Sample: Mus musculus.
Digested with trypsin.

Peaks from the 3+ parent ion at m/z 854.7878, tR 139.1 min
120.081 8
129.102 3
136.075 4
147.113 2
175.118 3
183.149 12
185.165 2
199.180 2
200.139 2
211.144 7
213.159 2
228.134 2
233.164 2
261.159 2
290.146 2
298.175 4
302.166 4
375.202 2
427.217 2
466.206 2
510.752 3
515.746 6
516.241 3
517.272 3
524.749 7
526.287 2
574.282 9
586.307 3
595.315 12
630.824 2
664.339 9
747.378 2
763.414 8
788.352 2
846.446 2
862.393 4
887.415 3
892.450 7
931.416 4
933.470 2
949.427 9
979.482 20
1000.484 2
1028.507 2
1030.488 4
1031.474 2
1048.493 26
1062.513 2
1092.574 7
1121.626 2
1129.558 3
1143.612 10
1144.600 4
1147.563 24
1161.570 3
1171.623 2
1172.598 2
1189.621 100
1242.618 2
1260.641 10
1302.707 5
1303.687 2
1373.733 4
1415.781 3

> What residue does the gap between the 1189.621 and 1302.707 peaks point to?
The residue matching the gap of 113.086 is leucine or isoleucine (L/I), residue mass 113.084.

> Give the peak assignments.
y10 1189.621; b9 1048.493; b10 1147.563; y8 979.482; y10++ 595.315; int IP-CO 183.149; b11 1260.641; b8 949.427; b10++ 574.282; y5 664.339; immonium F 120.081; y6 763.414; int IP 211.144; b9++ 524.749; y9 1092.574; y7 892.450; b9-H2O++ 515.746; y11 1302.707; b12 1373.733; b9-H2O 1030.488; b8-H2O 931.416; int PLS 298.175; b7 862.393; b10-H2O 1129.558; b9-NH3++ 516.241; y12 1415.781; y10-H2O++ 586.307; y1 175.118; y4 517.272; int PLSEV 526.287; int VL 213.159; int PLSE 427.217; b9-NH3 1031.474; y2 290.146; int LN 228.134; a2 233.164; y10-H2O 1171.623; y10-NH3 1172.598; b3 375.202; int LN-CO 200.139; b11++ 630.824; b8-H2O++ 466.206; b11-H2O 1242.618; int VL-CO 185.165; b2 261.159

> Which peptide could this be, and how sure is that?
FLNKEDDSVVLIPLSEVFQVS(fo)R (good, 90%)